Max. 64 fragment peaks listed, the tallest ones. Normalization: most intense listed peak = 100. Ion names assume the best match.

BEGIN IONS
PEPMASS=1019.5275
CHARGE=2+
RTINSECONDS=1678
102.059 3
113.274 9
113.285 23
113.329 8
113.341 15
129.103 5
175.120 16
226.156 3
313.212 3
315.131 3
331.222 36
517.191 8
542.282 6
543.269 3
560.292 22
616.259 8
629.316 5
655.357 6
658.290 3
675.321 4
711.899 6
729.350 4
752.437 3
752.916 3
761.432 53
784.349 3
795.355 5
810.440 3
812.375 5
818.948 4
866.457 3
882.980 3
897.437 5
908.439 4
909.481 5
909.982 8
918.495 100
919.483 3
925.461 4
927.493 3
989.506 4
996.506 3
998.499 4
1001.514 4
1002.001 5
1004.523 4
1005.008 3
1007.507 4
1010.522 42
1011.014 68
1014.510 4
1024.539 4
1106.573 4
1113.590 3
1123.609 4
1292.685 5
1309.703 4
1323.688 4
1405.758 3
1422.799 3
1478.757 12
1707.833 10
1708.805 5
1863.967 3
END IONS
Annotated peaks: y1 +R = 175.120, y2 +R = 331.222, y4 +ND = 560.292, y5 +D = 675.321, y6 +H = 812.375, y7 +I = 925.461, y8 +V = 1024.539, y9 +V = 1123.609, y11 +SV = 1309.703, y11(2+) = 655.357, y12 +L = 1422.799, y12(2+) = 711.899, y13(2+) +V = 761.432, y14(2+) +D = 818.948, y15(2+) +Q = 882.980, y16(2+) +A = 918.495, b5 = 517.191, b6 +V = 616.259, b7 +L = 729.350, b10 +SVV = 1014.510, b11 +V = 1113.590, b14 +IHD = 1478.757, b16 +ND = 1707.833, y2-18 = 313.212, y4-18 = 542.282, y4-17 = 543.269, y5-17 = 658.290, y6-17 = 795.355, y7-17 = 908.439, y8-17 = 1007.507, y9-17 = 1106.573, y11-17 = 1292.685, y12-17 = 1405.758, y13-18(2+) = 752.437, y13-17(2+) = 752.916, y14-17(2+) = 810.440, y16-18(2+) = 909.481, y16-17(2+) = 909.982, b9-18 = 897.437, b10-18 = 996.506, prec-18(2+) = 1010.522, prec-17(2+) = 1011.014, int(DAQ) = 315.131
Candidate: SDAQDVLSVVVIHDNDRR
Certainty: 0.99
Other possibilities: none found
Mods: none
Molecular formula: C84H140N28O31
Monoisotopic mass: 2037.0239 Da
Mass error: +8.1 ppm
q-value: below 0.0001
Protein's organism: Nitratidesulfovibrio vulgaris

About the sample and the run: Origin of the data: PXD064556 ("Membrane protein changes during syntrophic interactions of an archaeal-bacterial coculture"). Organisms in this study: Nitratidesulfovibrio vulgaris str. Hildenborough and Methanococcus maripaludis S2. The sample: material: whole cells; medium: CCMA medium, anaerobic, 37 °C; time: stationary phase. Enzyme used for proteolysis: trypsin. Setup: Orbitrap Exploris 480, HCD.